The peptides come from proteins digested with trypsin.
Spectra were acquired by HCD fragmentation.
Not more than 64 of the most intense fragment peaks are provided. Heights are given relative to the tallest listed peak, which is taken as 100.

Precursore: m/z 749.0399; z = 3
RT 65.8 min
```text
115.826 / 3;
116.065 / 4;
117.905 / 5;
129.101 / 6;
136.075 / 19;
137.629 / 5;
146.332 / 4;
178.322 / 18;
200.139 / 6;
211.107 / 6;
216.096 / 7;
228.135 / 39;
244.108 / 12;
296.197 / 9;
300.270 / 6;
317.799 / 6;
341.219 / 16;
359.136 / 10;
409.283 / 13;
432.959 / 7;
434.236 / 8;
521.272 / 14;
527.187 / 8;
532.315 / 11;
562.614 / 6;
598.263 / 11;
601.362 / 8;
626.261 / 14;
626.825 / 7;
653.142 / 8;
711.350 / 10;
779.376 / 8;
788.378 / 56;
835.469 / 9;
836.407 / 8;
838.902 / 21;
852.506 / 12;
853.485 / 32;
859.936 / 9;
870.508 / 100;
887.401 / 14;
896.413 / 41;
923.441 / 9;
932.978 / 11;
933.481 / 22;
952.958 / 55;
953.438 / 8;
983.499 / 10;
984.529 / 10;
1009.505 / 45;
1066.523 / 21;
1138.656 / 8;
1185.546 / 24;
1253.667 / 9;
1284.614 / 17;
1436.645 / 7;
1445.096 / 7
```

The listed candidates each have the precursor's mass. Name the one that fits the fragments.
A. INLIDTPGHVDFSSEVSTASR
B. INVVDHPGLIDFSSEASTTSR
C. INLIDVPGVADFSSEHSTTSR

Choose A, INLIDTPGHVDFSSEVSTASR. Matched ions (b and y): 15 for A, 3 for B and 7 for C.

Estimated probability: 99%
Peak identities:
| m/z | ion |
|---|---|
| 200.14 | a2+ |
| 211.11 | b2-NH3+ |
| 228.14 | b2+ |
| 341.22 | b3+ |
| 434.24 | y4+ |
| 521.27 | y5+ |
| 711.35 | y13++ |
| 779.38 | y15-H2O++ |
| 788.38 | y15++ |
| 836.41 | y8+ |
| 838.90 | y16++ |
| 887.40 | y17-H2O++ |
| 896.41 | y17++ |
| 923.44 | y9+ |
| 952.96 | y18++ |
| 983.50 | b19-H2O++ |
| 1009.51 | y19++ |
| 1066.52 | y20++ |
| 1185.55 | y11+ |
| 1284.61 | y12+ |